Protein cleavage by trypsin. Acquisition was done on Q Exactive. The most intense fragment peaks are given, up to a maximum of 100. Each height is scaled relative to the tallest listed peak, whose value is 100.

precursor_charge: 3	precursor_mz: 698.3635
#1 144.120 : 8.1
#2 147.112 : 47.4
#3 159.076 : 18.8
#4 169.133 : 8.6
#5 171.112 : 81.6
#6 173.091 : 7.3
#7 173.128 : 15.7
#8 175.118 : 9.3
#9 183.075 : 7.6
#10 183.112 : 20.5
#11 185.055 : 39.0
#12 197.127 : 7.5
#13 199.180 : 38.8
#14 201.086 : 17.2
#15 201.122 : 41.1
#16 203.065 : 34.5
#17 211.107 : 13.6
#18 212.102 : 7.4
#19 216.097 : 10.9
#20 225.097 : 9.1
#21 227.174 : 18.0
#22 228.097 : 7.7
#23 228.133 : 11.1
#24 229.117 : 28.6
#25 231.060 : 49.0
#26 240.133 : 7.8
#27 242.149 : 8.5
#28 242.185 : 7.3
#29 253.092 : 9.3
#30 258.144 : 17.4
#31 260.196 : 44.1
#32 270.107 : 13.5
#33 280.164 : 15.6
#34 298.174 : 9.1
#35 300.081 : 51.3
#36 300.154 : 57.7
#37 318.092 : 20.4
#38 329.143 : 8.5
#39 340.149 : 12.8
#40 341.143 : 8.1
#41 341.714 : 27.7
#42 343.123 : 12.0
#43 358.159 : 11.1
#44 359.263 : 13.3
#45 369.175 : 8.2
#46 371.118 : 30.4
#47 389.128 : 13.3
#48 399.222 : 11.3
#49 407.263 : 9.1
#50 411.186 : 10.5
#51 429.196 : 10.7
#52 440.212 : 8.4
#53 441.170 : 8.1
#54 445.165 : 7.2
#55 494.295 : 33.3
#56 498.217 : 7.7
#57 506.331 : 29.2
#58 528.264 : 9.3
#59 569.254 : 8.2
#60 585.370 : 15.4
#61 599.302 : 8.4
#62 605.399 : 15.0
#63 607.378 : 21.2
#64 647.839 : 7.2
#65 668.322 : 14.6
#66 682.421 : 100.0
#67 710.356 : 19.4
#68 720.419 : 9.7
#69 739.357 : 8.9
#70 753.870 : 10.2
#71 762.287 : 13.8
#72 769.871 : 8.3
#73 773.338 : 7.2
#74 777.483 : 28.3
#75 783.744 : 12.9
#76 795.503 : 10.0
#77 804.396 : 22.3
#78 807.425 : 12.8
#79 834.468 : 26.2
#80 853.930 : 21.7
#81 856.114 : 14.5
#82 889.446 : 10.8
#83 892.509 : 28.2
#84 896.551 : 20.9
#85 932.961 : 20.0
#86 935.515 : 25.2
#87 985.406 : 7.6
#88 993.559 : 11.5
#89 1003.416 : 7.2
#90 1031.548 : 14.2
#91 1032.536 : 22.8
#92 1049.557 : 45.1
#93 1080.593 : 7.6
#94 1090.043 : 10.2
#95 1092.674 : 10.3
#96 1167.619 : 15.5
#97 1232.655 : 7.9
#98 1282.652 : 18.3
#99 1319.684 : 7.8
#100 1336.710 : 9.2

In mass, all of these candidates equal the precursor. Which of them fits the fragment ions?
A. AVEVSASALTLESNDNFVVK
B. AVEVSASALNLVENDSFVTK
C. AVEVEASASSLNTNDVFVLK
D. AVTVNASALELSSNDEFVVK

C
How many b and y ions match? 5 for A, 5 for B, 15 for C and 3 for D.

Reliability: 99%
Annotated peaks: {"y1": 147.112, "y2": 260.196, "y3": 359.263, "y4": 506.331, "y5": 605.399, "y6": 720.419, "y7": 834.468, "y8": 935.515, "y9": 1049.557, "y12": 1336.710, "b2": 171.112, "b3": 300.154, "b4": 399.222, "b5": 528.264, "b6": 599.302, "y2-H2O": 242.185, "y9-H2O": 1031.548, "y9-NH3": 1032.536, "y11-NH3": 1232.655, "y12-NH3": 1319.684, "b7-H2O": 668.322, "b8-H2O": 739.357, "internal-NDV": 329.143, "internal-EVE-H2O": 340.149, "internal-EVE": 358.159, "internal-EVEA": 429.196, "internal-NTND": 445.165}